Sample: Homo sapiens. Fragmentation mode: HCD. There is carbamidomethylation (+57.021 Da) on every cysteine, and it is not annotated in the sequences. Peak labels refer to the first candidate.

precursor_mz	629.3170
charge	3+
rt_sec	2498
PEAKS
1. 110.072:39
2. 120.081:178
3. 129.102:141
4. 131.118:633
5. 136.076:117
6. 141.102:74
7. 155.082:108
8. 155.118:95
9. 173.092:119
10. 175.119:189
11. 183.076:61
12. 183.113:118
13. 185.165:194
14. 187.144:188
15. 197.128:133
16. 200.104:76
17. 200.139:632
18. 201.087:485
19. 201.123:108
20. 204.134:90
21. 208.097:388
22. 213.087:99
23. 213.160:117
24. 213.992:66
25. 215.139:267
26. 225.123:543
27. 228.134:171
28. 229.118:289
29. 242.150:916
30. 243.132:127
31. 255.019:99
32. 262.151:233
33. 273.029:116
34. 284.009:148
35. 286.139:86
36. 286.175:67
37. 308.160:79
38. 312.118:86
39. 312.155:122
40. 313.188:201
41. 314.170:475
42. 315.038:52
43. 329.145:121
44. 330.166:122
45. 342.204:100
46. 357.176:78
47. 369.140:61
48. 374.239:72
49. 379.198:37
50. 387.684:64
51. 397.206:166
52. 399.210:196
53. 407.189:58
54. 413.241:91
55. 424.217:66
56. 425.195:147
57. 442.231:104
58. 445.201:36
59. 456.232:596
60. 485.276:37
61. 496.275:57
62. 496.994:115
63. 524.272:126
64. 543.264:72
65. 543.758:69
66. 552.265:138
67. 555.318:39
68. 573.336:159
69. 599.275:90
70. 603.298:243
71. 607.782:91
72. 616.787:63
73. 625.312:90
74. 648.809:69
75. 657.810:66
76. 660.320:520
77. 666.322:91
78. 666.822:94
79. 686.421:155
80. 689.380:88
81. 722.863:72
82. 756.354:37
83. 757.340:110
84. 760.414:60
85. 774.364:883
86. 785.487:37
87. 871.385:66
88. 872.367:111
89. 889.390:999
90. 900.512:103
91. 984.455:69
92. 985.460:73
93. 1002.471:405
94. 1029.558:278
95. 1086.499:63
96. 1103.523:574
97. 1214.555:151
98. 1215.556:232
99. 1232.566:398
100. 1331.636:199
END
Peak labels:
  175.119 y1
  262.151 y2
  399.210 y3
  456.232 y4
  603.298 y5
  660.320 y6
  774.364 y7
  387.684 y7^2+
  889.390 y8
  445.201 y8^2+
  1002.471 y9
  1103.523 y10
  552.265 y10^2+
  1232.566 y11
  616.787 y11^2+
  1331.636 y12
  666.322 y12^2+
  722.863 y13^2+
  242.150 b2
  313.188 b3
  442.231 b4
  555.318 b5
  756.354 y7-H2O
  757.340 y7-NH3
  871.385 y8-H2O
  872.367 y8-NH3
  984.455 y9-H2O
  1086.499 y10-NH3
  543.264 y10-H2O^2+
  543.758 y10-NH3^2+
  1214.555 y11-H2O
  607.782 y11-H2O^2+
  657.810 y12-NH3^2+
  225.123 b2-NH3
  424.217 b4-H2O
  173.092 int(AE-CO)
  183.076 int(AE-H2O)
  185.165 int(IV-CO)
  187.144 int(TI-CO)
  197.128 int(TI-H2O)
  200.104 int(QA)
  201.087 int(AE)
  201.123 int(VE-CO)
  213.160 int(IV)
  215.139 int(TI)
  229.118 int(VE)
  243.132 int(EI)
  312.155 int(VET-H2O)
  314.170 int(AEI)
  329.145 int(QAE)
  330.166 int(VET)
  342.204 int(EIV)
  413.241 int(AEIV)
  110.072 imm H
  120.081 imm F
  666.822 y12^2+ iso1
  985.460 y9-H2O iso1
Leading candidate: LQAEIVETIDNGFGHSR (99%)
Formula: C81H128N24O28 | Precursor error: -2.0 ppm | Matched intensity: 68% | Backbone bonds with an ion: 15 of 16 | From protein: Torsin-3A (TOR3A, Q9H497) | Location: 306-322 | Organism: Homo sapiens | Observed mass: 1884.929 Da | Residues whose order the peaks leave open: L1-Q2